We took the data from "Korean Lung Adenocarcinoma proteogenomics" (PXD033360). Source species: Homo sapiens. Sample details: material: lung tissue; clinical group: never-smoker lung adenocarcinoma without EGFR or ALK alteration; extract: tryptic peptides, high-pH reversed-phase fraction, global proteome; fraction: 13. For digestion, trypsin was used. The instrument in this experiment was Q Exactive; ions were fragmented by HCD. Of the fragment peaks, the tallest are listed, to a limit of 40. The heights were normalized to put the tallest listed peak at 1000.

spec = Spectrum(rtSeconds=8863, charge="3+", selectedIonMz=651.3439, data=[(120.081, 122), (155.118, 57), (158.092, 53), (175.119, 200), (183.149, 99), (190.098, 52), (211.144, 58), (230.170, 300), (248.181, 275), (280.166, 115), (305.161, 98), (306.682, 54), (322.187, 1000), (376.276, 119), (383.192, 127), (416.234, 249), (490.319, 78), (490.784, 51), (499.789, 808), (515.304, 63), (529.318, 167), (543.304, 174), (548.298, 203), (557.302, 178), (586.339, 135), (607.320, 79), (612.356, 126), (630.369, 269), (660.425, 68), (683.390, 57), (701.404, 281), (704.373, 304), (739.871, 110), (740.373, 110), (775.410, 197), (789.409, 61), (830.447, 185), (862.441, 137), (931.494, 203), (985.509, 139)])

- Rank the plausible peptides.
  (tmt)-ADLTAEM(ox)ISAPLGDFR
Assignment confidence: 0.90

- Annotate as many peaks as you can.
  120.081,F immonium
158.092,y1-17
175.119,y1
183.149,int PL-28
211.144,int PL
230.170,cleaved tag
305.161,y2-17
322.187,y2
383.192,int PLGD
416.234,b2
529.318,b3
607.320,y5
612.356,b4-18
630.369,b4
683.390,b5-18
701.404,b5
704.373,y6
775.410,y7
830.447,b6
862.441,y8

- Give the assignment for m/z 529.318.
  The peak at m/z 529.318 comes from b3, that is, the first 3 residues (ADL), charge 1+.

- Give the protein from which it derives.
  Cdc42 effector protein 4 (CDC42EP4, Q9H3Q1), residues 20 to 35.